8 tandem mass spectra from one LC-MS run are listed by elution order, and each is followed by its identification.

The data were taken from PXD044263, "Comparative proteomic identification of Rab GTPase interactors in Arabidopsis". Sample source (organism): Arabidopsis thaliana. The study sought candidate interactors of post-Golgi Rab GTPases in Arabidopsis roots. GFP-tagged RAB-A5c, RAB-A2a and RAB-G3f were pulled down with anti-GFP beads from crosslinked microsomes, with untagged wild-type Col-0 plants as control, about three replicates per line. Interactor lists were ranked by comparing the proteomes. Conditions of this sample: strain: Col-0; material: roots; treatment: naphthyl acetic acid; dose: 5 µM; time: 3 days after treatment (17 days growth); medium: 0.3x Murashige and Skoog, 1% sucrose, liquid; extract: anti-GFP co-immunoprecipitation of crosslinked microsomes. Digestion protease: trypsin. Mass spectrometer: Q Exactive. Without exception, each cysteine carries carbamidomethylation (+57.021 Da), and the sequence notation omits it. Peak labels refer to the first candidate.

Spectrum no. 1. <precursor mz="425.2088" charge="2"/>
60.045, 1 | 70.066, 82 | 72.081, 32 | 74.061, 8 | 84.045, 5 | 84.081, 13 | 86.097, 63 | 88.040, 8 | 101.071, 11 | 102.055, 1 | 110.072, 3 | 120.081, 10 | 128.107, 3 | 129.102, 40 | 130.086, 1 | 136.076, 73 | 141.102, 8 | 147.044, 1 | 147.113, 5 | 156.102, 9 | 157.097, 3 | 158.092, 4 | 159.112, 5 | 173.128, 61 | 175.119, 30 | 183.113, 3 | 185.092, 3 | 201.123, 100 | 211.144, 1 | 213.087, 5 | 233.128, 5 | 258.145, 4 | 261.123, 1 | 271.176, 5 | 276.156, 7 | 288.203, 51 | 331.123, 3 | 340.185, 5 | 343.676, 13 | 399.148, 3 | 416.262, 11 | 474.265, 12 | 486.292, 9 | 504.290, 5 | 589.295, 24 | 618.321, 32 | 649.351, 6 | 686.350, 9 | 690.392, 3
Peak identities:
Imm-P: 70.07
Imm-L/I: 86.10
Imm-D: 88.04
Imm-Y: 136.08
y1-NH3: 158.09
y1: 175.12
internal-PD-CO: 185.09
internal-PD: 213.09
a2: 233.13
b2: 261.12
y2-NH3: 271.18
y2: 288.20
y6++: 343.68
internal-PDAD: 399.15
y4: 474.27
y5: 589.30
y6: 686.35
Peptide matches:
#1 YPDADLR: strong
Molecular formula: C37H56N10O13
Share of listed intensity explained: 49%
Order not shown by the fragments: A4-D5

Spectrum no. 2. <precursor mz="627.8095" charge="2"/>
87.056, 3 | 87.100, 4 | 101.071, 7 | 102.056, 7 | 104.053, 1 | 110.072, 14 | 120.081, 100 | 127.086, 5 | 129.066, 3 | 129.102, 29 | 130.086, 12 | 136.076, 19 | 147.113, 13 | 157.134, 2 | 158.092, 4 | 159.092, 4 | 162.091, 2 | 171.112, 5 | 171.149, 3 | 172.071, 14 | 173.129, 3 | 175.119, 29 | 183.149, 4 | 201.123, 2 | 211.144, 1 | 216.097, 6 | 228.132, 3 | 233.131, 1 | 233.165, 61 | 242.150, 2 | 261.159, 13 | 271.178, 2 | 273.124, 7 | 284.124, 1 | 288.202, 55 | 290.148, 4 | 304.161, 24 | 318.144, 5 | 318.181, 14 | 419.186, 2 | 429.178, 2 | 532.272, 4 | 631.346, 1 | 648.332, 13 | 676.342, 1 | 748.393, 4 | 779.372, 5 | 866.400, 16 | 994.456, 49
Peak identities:
internal-GA-CO: 101.07
Imm-M: 104.05
Imm-F: 120.08
internal-GA: 129.07
y1-NH3: 158.09
internal-IG: 171.11
y1: 175.12
internal-GAS: 216.10
a2: 233.17
internal-IGA: 242.15
b2: 261.16
y2-NH3: 271.18
y2: 288.20
b3: 318.18
y6: 648.33
y7: 779.37
y8: 866.40
y10: 994.46
Peptide matches:
#1 FIGASMGTSDLR: very strong
Molecular formula: C53H87N15O18S
Share of listed intensity explained: 66%
Order not shown by the fragments: F1-I2, G7-D10

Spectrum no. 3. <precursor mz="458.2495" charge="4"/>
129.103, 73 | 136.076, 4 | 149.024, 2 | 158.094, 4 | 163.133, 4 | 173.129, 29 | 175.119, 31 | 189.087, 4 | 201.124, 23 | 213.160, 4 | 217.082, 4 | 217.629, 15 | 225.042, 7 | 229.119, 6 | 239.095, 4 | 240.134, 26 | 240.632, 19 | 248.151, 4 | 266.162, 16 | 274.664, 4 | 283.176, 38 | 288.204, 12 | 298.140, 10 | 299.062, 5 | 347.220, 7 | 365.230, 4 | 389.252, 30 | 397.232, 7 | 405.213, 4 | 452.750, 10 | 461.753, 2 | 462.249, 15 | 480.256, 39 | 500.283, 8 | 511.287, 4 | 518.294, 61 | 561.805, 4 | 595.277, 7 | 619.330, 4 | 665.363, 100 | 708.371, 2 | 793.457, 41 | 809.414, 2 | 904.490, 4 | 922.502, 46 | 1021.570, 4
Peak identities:
y1-NH3: 158.09
internal-TV-CO: 173.13
y1: 175.12
internal-DT-CO: 189.09
internal-TV: 201.12
internal-DT: 217.08
internal-DI: 229.12
b4++: 240.63
b2-H2O: 248.15
b2: 266.16
y2: 288.20
b3-H2O: 347.22
b3: 365.23
y3: 389.25
y6++: 397.23
b7++: 405.21
y7-H2O++: 452.75
y7++: 461.75
b4-H2O: 462.25
b4: 480.26
y4-H2O: 500.28
y8++: 511.29
y4: 518.29
y9++: 561.81
y10++: 619.33
y5: 665.36
b6: 708.37
y6: 793.46
b7: 809.41
y7-H2O: 904.49
y7: 922.50
y8: 1021.57
Peptide matches:
#1 HKVDIDTVEKFETLR: very strong
Molecular formula: C81H132N22O26
Share of listed intensity explained: 73%
Order not shown by the fragments: H1-K2

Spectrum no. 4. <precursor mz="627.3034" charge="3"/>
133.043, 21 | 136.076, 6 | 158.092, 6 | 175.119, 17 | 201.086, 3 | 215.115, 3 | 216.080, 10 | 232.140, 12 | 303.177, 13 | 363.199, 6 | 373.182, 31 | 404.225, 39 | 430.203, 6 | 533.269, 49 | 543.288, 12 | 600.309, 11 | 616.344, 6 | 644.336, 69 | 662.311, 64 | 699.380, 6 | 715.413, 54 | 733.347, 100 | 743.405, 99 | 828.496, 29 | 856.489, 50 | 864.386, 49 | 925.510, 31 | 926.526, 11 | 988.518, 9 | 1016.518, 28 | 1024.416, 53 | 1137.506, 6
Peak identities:
Imm-C(cam): 133.04
y1-NH3: 158.09
y1: 175.12
internal-AE: 201.09
y2-NH3: 215.12
y2: 232.14
y3: 303.18
b7-H2O++: 363.20
b3: 373.18
y4: 404.23
b4: 430.20
y5: 533.27
b5: 543.29
a6: 616.34
b6: 644.34
y6: 662.31
a7: 715.41
y7: 733.35
b7: 743.41
a8: 828.50
b8: 856.49
y8: 864.39
a9: 988.52
b9: 1016.52
y9: 1024.42
y10: 1137.51
Peptide matches:
#1 RTDGLTVLCMAEETAGR: very strong
Molecular formula: C75H130N24O28S2
Share of listed intensity explained: 92%
Order not shown by the fragments: R1-D3

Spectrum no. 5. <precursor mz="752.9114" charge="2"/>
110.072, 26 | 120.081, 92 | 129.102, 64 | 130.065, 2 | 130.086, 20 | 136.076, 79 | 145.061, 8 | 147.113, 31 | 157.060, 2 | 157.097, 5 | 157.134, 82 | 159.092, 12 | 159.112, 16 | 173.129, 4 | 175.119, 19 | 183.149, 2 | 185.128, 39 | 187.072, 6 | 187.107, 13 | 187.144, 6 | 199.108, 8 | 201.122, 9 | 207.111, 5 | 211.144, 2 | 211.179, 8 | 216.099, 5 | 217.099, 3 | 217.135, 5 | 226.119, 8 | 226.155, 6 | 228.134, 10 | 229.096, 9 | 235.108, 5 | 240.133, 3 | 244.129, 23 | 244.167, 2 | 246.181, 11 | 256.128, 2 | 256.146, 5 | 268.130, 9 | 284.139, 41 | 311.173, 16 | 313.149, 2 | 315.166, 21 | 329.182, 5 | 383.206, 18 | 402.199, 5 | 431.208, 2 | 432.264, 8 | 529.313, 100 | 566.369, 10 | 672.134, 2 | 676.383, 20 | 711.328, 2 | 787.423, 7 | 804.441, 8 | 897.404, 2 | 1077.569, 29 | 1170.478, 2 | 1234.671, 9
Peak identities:
Imm-F: 120.08
y1-H2O: 129.10
y1-NH3: 130.09
internal-SG: 145.06
y1: 147.11
internal-GV: 157.10
a2: 157.13
Imm-W: 159.09
internal-VS-CO: 159.11
internal-LS-CO: 173.13
b2: 185.13
internal-VS: 187.11
internal-LS: 201.12
internal-SGV-H2O: 226.12
internal-VQ: 228.13
internal-SGV: 244.13
a3: 244.17
y2: 246.18
internal-PW-CO: 256.15
internal-PW: 284.14
b4-H2O: 311.17
internal-SVQ: 315.17
b4: 329.18
internal-PWV: 383.21
internal-SSVQ: 402.20
internal-FPW: 431.21
y3: 432.26
y4: 529.31
y5: 676.38
y6: 804.44
y9: 1077.57
Peptide matches:
#1 ALSGVSSVQFPWVK: very strong
Molecular formula: C71H109N17O19
Share of listed intensity explained: 75%
Order not shown by the fragments: A1-L2, S3-G4, S6-V8

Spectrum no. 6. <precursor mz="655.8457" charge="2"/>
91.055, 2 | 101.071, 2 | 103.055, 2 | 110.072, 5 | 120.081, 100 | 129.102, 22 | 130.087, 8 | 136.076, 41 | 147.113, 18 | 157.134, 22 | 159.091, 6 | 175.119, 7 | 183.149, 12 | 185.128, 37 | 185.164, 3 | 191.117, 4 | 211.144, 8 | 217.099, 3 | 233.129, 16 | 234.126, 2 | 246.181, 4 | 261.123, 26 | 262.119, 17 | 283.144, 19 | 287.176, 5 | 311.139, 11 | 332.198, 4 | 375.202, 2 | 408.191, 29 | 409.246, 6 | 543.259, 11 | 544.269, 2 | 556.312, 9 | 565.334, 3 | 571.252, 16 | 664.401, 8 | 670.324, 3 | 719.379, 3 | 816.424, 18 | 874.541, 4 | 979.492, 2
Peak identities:
Imm-F: 120.08
y1-H2O: 129.10
y1-NH3: 130.09
Imm-Y: 136.08
y1: 147.11
a2: 157.13
b2: 185.13
internal-YP-CO: 233.13
y2: 246.18
internal-YP: 261.12
internal-FY-CO: 283.14
internal-FY: 311.14
b3: 332.20
internal-FYP: 408.19
y3: 409.25
y4: 556.31
internal-FYPY: 571.25
internal-PYFYV: 670.32
y5: 719.38
y6: 816.42
y7: 979.49
Peptide matches:
#1 IAFYPYFYVK: very strong
Molecular formula: C70H91N11O14
Share of listed intensity explained: 79%
Order not shown by the fragments: I1-A2
Probable second peptide in the scan: FNIVSKDEGVPLVAFSLK [z=3] - b2 262.12, b3 375.20, y5 565.33, y6 664.40, y8 874.54

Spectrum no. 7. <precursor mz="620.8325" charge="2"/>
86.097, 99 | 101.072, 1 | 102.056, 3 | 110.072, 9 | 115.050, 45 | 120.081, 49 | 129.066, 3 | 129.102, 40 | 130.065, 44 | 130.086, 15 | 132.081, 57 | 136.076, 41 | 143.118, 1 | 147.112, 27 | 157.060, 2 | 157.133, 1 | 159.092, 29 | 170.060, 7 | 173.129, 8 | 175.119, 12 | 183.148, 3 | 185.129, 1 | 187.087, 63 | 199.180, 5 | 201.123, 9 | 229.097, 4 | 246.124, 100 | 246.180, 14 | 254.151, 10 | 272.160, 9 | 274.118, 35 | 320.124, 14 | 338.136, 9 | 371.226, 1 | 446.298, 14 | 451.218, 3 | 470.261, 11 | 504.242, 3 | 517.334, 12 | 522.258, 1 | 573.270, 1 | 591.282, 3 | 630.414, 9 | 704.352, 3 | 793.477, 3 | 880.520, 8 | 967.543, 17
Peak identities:
Imm-L/I: 86.10
y1-H2O: 129.10
y1-NH3: 130.09
Imm-Y: 136.08
y1: 147.11
internal-LA-CO: 157.13
Imm-W: 159.09
internal-SL-CO: 173.13
internal-LA: 185.13
internal-SL: 201.12
a2: 246.12
y2: 246.18
internal-LAS-H2O: 254.15
internal-LAS: 272.16
b2: 274.12
internal-SSY-H2O: 320.12
internal-SSY: 338.14
internal-ASLV: 371.23
y4: 446.30
internal-SSYL: 451.22
y5: 517.33
y6: 630.41
y7: 793.48
y8: 880.52
y9: 967.54
Peptide matches:
#1 SWSSYLASLVK: very strong
Molecular formula: C58H89N13O17
Share of listed intensity explained: 61%
Order not shown by the fragments: S1-W2, S8-L9

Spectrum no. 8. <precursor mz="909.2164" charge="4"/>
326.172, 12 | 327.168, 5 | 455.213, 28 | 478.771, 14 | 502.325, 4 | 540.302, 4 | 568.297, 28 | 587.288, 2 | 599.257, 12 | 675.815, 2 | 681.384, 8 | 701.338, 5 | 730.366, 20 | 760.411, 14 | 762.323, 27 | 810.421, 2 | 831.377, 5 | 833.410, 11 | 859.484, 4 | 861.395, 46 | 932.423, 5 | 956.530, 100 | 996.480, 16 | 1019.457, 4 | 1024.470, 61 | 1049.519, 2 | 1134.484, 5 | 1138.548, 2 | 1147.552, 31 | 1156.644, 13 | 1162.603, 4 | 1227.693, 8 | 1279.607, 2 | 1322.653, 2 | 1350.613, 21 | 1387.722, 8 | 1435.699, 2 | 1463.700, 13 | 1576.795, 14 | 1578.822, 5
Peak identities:
internal-PVE: 326.17
internal-PSAA: 327.17
internal-PVEE: 455.21
y8++: 478.77
y4: 502.33
internal-PVEEL: 568.30
b13++: 675.82
internal-PVEELI: 681.38
b7: 730.37
y6: 760.41
a8: 833.41
y7: 859.48
b8: 861.40
y8: 956.53
a9: 996.48
b9: 1024.47
b22-H2O++: 1138.55
b22++: 1147.55
y10: 1156.64
y11: 1227.69
b12: 1279.61
b13: 1350.61
b14: 1463.70
b15: 1576.80
Peptide matches:
#1 RLGMGTNMYPSAALLGTDKDSNIASIPVEELIEK: strong
Molecular formula: C157H261N41O53S2
Share of listed intensity explained: 83%
Order not shown by the fragments: R1-N7, P10-A12, G16-N22, S25-I26, L31-K34